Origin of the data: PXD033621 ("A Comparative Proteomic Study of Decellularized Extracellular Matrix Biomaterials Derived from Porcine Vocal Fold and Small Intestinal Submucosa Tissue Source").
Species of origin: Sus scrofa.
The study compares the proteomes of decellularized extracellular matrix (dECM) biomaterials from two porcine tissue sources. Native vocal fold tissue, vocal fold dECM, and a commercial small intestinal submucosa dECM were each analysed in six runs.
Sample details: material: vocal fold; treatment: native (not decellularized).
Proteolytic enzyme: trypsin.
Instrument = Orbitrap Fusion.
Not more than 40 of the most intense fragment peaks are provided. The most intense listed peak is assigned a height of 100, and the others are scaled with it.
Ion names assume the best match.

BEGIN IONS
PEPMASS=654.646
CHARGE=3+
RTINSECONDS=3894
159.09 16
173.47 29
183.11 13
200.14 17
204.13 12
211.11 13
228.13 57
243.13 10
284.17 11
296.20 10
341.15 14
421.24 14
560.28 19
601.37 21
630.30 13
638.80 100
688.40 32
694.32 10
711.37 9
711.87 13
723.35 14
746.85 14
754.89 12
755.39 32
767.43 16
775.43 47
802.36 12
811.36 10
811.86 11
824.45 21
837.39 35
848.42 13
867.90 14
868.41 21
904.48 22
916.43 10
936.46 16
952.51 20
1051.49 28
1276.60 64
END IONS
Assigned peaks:
m/z 284.17: y(2)
m/z 560.28: y(4)
m/z 723.35: y(5)
m/z 837.39: y(6)
m/z 936.46: y(7)
m/z 1051.49: y(8)
m/z 1276.60: y(10)
m/z 638.80: y(10) 2+
m/z 746.85: y(12) 2+
m/z 811.36: y(13) 2+
m/z 867.90: y(14) 2+
m/z 228.13: b(2)
m/z 630.30: y(10)-NH3 2+
m/z 694.32: y(11)-H2O 2+
m/z 802.36: y(13)-H2O 2+
m/z 211.11: b(2)-NH3
m/z 200.14: a(2)
m/z 243.13: int LE
m/z 341.15: int PQD
m/z 811.86: y(13) 2+ M+1
m/z 868.41: y(14) 2+ M+1
Proposed peptide: INLESEPQDVNYFEHK, probability 0.99
Mods: none; Molecular formula: C87H128N22O30; Theoretical neutral mass: 1960.9167 Da; Bonds covered: 10 of 15; Measured neutral mass: 1960.916 Da; Residues whose order the peaks leave open: I1-N2, S5-E6, P7-Q8, F13-E14, H15-K16